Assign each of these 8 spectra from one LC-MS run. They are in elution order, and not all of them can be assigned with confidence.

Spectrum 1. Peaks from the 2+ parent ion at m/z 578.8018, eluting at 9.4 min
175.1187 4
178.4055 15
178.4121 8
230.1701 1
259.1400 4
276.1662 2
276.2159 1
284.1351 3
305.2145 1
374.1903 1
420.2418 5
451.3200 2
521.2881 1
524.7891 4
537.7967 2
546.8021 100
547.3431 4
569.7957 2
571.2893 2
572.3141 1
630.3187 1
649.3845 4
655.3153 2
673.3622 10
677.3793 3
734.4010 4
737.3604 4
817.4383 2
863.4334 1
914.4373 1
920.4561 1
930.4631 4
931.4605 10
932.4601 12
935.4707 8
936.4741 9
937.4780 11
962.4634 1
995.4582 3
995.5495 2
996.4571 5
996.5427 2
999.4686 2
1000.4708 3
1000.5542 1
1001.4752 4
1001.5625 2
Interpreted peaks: {"175.1187": "y1", "259.1400": "y2-NH3", "276.1662": "y2", "305.2145": "intact tag", "420.2418": "b1", "521.2881": "b2", "546.8021": "prec-CH4SO^2", "569.7957": "prec-H2O^2", "572.3141": "y6-CH4SO", "649.3845": "a4", "673.3622": "y7-CH4SO", "677.3793": "b4", "734.4010": "b5", "737.3604": "y7", "817.4383": "b6-CH4SO"}
Interpretation: (tmtpro)-DTGVGM(ox)TR
Conf.: strong, 90%

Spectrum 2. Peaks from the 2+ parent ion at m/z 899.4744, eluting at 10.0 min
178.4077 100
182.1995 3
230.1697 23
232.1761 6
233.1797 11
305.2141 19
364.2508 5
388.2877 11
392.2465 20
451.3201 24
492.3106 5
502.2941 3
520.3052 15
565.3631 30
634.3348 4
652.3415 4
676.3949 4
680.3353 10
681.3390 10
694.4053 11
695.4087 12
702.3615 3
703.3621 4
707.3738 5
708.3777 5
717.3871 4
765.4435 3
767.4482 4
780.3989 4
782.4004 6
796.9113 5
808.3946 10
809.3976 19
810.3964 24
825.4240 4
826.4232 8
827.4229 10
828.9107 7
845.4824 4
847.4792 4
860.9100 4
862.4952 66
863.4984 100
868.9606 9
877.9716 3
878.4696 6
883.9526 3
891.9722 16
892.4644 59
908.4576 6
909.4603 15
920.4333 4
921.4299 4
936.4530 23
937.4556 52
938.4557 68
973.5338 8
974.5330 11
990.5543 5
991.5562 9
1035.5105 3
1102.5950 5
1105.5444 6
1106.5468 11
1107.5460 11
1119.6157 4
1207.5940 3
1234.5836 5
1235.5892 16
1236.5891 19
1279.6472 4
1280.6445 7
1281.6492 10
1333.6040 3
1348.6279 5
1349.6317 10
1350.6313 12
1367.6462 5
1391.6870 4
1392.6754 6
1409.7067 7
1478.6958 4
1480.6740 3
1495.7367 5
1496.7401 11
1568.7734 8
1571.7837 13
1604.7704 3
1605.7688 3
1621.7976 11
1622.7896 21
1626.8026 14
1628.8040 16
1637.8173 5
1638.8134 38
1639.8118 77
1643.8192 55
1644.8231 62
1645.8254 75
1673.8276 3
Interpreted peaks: {"305.2141": "intact tag", "364.2508": "a1", "392.2465": "b1", "451.3201": "y1", "492.3106": "a2", "502.2941": "b2-H2O", "520.3052": "b2", "565.3631": "y2", "652.3415": "a3", "676.3949": "y3-H2O", "680.3353": "b3", "694.4053": "y3", "765.4435": "y4", "780.3989": "a4", "808.3946": "b4", "862.4952": "y5", "908.4576": "a5", "936.4530": "b5", "973.5338": "y6-NH3", "990.5543": "y6"}
Interpretation: (tmtpro)-SQC(cam)QQPAENK(tmtpro)
Conf.: very strong, 99%

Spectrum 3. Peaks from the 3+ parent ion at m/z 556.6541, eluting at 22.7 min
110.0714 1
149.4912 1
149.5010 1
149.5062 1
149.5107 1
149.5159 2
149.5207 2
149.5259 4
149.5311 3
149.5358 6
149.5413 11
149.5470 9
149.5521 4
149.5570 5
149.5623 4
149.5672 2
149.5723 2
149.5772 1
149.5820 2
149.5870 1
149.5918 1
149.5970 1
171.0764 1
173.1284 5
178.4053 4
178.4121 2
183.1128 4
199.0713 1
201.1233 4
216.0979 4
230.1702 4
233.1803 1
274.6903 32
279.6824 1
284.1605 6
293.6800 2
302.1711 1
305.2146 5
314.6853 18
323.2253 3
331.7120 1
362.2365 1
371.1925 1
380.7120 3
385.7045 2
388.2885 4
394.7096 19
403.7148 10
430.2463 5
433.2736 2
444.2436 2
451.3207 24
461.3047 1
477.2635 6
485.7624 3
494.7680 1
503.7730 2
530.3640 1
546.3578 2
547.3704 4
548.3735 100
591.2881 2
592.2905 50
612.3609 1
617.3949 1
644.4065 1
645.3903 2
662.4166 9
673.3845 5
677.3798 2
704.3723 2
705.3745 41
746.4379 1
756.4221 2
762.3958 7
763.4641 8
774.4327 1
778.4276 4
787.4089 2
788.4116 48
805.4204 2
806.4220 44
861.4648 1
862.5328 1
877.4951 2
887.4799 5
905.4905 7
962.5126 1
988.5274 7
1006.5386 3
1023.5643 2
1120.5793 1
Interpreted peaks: {"173.1284": "internal-TV-CO", "183.1128": "internal-TV-H2O", "201.1233": "internal-TV", "216.0979": "internal-TN", "274.6903": "y2^2", "284.1605": "internal-TVT-H2O", "302.1711": "internal-TVT", "305.2146": "intact tag", "331.7120": "y3^2", "362.2365": "b1", "451.3207": "y1", "477.2635": "b2", "530.3640": "y2-H2O", "548.3735": "y2", "592.2905": "b3", "644.4065": "y3-H2O", "645.3903": "y3-NH3", "662.4166": "y3", "677.3798": "a4", "705.3745": "b4", "746.4379": "y4-NH3", "763.4641": "y4", "778.4276": "a5", "788.4116": "b5-H2O", "806.4220": "b5", "862.5328": "y5", "877.4951": "a6", "887.4799": "b6-H2O", "905.4905": "b6", "988.5274": "b7-H2O", "1006.5386": "b7", "1120.5793": "b8"}
Interpretation: (tmtpro)-GDDLTVTNPK(tmtpro)
Conf.: very strong, 99%

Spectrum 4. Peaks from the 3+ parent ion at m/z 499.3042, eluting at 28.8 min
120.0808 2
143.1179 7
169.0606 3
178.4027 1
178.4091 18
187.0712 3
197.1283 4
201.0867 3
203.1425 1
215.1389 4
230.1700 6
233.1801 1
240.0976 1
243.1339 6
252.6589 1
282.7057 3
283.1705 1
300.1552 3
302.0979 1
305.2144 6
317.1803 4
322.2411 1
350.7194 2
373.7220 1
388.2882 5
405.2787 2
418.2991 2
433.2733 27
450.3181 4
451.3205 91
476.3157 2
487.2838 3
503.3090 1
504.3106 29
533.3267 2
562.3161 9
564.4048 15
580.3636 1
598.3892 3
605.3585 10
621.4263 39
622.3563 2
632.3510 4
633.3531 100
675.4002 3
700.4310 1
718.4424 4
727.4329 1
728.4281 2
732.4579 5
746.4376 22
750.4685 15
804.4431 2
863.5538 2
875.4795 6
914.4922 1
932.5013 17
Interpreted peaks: {"169.0606": "internal-EG-H2O", "187.0712": "internal-EG", "201.0867": "internal-AE", "215.1389": "internal-EI-CO", "243.1339": "internal-EI", "282.7057": "y2^2", "300.1552": "internal-IEG", "305.2144": "intact tag", "405.2787": "a1", "433.2733": "b1", "451.3205": "y1", "476.3157": "a2", "487.2838": "b2-NH3", "504.3106": "b2", "564.4048": "y2", "605.3585": "a3", "621.4263": "y3", "633.3531": "b3", "718.4424": "a4", "728.4281": "b4-H2O", "732.4579": "y4-H2O", "746.4376": "b4", "750.4685": "y4", "863.5538": "y5", "875.4795": "b5", "914.4922": "b6-H2O", "932.5013": "b6"}
Interpretation: (tmtpro)-QAEIEGLK(tmtpro)
Conf.: very strong, 99%

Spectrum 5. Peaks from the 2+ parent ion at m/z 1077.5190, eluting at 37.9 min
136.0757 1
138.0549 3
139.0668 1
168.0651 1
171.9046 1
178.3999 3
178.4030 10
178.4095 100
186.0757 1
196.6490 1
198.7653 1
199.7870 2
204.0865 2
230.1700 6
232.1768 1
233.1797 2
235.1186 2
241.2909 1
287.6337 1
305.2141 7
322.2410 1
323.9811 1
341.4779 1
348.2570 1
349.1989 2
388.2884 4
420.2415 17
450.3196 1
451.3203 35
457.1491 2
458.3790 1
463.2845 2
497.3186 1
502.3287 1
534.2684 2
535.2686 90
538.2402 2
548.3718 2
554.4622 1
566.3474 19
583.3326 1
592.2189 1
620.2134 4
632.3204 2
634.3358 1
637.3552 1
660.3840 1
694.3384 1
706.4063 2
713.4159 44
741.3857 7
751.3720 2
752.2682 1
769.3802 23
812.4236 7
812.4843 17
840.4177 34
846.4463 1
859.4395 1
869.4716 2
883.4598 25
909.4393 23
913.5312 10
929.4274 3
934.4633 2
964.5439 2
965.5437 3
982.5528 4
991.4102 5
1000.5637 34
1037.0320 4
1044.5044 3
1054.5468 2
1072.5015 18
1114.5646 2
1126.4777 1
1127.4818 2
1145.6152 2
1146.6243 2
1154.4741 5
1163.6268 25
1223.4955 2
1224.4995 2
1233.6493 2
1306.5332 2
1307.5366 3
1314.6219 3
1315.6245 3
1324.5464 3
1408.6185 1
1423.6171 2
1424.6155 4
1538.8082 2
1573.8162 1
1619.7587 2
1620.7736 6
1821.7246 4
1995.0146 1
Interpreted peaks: {"136.0757": "immonium Y", "235.1186": "internal-PH", "305.2141": "intact tag", "420.2415": "b1", "451.3203": "y1", "457.1491": "internal-PHAC(triox)", "535.2686": "b2", "566.3474": "y2", "620.2134": "internal-PHAC(triox)Y", "632.3204": "b3", "713.4159": "y3", "741.3857": "a4", "751.3720": "b4-H2O", "769.3802": "b4", "812.4236": "a5", "812.4843": "y4", "840.4177": "b5", "913.5312": "y5", "982.5528": "y6-H2O", "991.4102": "b6", "1000.5637": "y6", "1126.4777": "a7", "1127.4818": "a7 isotope", "1145.6152": "y7-H2O", "1146.6243": "y7-H2O isotope", "1154.4741": "b7", "1163.6268": "y7", "1223.4955": "b8-H2O", "1224.4995": "b8-H2O isotope", "1314.6219": "y8", "1315.6245": "y8 isotope", "1324.5464": "b9-H2O", "1423.6171": "b10-H2O", "1619.7587": "y11"}
Interpretation: (tmtpro)-DDPHAC(triox)YSTVFDK(tmtpro)
Conf.: strong, 90%

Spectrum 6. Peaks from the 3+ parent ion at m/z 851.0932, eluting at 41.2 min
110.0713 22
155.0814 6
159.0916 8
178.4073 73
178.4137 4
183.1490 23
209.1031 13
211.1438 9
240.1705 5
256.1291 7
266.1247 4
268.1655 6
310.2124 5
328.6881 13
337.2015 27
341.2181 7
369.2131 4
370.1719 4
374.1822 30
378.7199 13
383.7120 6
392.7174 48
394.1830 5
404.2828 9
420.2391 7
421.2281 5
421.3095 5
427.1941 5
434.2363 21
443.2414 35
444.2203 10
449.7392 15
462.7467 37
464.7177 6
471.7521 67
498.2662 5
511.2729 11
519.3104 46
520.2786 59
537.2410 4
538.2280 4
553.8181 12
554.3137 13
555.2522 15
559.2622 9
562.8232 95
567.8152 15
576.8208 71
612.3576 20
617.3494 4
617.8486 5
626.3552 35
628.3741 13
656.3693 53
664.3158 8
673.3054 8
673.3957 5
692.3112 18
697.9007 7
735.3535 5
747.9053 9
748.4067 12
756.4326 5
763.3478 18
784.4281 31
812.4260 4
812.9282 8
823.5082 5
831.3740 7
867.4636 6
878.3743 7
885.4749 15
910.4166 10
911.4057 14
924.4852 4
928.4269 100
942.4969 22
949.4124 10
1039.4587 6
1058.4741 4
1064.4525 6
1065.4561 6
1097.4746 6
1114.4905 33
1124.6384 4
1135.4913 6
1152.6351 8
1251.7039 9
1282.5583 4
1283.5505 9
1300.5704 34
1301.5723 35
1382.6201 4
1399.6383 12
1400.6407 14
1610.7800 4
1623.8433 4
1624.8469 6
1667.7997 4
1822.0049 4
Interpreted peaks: {"110.0713": "immonium H", "155.0814": "internal-GP", "159.0916": "immonium W", "183.1490": "internal-PI-CO", "209.1031": "internal-HA", "211.1438": "internal-PI", "256.1291": "internal-TGP", "266.1247": "internal-HQ", "268.1655": "internal-GPI", "310.2124": "internal-PIV", "328.6881": "b3^2", "369.2131": "internal-TGPI", "370.1719": "internal-PGTN", "374.1822": "y3", "383.7120": "b4-H2O^2", "392.7174": "b4^2", "394.1830": "internal-GQHA", "404.2828": "b1", "427.1941": "internal-PGTNG", "434.2363": "b5-H2O^2", "443.2414": "b5^2", "462.7467": "b6-H2O^2", "464.7177": "y9^2", "471.7521": "b6^2", "511.2729": "b7-H2O^2", "519.3104": "b2", "520.2786": "b7^2", "555.2522": "internal-PGTNGQ", "559.2622": "y5", "567.8152": "b8-H2O^2", "576.8208": "b8^2", "617.3494": "b9-H2O^2", "617.8486": "b9-H2O^2 isotope", "626.3552": "b9^2", "628.3741": "a3", "656.3693": "b3", "673.3054": "y6", "747.9053": "b11^2", "748.4067": "b11^2 isotope", "756.4326": "a4", "784.4281": "b4", "812.4260": "b12^2", "812.9282": "b12^2 isotope", "831.3740": "y8", "867.4636": "b5-H2O", "885.4749": "b5", "910.4166": "y9-H2O", "911.4057": "y9-NH3", "924.4852": "b6-H2O", "928.4269": "y9", "942.4969": "b6", "1039.4587": "y10-H2O", "1097.4746": "y11-NH3", "1114.4905": "y11", "1124.6384": "a8", "1152.6351": "b8", "1251.7039": "b9", "1282.5583": "y12-H2O", "1283.5505": "y12-NH3", "1300.5704": "y12", "1301.5723": "y12 isotope", "1382.6201": "y13-NH3", "1399.6383": "y13", "1400.6407": "y13 isotope", "1623.8433": "b12", "1624.8469": "b12 isotope"}
Interpretation: (tmtpro)-VDHQTGPIVWGEPGTNGQHAF
Conf.: very strong, 99%

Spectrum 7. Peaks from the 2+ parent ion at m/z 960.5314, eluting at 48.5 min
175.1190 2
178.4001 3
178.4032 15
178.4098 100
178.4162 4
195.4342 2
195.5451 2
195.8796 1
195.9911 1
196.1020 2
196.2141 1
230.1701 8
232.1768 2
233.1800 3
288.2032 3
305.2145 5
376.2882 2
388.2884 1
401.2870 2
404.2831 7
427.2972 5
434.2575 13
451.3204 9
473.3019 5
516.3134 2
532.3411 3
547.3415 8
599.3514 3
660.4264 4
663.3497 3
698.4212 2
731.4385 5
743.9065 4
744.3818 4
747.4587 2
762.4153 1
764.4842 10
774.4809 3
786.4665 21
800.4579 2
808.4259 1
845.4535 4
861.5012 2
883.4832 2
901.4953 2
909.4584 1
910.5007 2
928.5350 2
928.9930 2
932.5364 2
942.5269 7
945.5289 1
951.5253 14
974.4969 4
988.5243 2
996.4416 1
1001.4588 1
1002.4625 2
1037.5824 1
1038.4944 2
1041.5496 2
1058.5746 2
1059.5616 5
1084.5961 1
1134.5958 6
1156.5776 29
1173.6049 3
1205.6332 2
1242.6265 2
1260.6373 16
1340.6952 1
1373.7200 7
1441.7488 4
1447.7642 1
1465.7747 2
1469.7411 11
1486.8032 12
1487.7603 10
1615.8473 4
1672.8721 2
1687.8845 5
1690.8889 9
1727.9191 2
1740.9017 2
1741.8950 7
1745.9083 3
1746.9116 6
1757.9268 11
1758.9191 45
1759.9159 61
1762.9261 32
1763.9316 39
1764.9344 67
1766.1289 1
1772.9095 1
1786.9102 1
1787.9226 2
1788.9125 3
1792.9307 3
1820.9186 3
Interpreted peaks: no assignments
Interpretation: no reliable match

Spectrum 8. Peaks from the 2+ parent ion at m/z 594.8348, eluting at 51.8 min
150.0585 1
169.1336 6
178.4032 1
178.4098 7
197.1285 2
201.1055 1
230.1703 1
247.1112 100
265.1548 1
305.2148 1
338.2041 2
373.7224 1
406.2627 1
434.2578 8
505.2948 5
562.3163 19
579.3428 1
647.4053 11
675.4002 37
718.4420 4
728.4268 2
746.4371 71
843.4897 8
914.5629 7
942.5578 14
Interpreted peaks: {"150.0585": "y1", "169.1336": "internal-PV-CO", "197.1285": "internal-PV", "247.1112": "y2", "305.2148": "intact tag", "406.2627": "a1", "434.2578": "b1", "505.2948": "b2", "562.3163": "b3", "647.4053": "a4", "675.4002": "b4", "718.4420": "a5", "728.4268": "b5-H2O", "746.4371": "b5", "843.4897": "b6", "914.5629": "a7", "942.5578": "b7"}
Interpretation: (tmtpro)-EAGLAPVPM
Conf.: very strong, 99%

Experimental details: Taxonomy: Homo sapiens. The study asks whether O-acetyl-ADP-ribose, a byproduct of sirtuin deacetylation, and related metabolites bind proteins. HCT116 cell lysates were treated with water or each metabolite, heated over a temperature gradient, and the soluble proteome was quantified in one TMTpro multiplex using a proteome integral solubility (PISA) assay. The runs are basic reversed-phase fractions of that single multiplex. Sample details: strain: HCT116; material: cell lysate; extract: soluble fraction after 48-58 °C heat gradient; multiplexed treatments: water control, O-acetyl-ADP-ribose, ADP-ribose, nicotinamide, NAD, AMP (1 mM each). Peptides were generated by digestion with trypsin. Fragmentation by HCD; spectra measured on Orbitrap Fusion Lumos.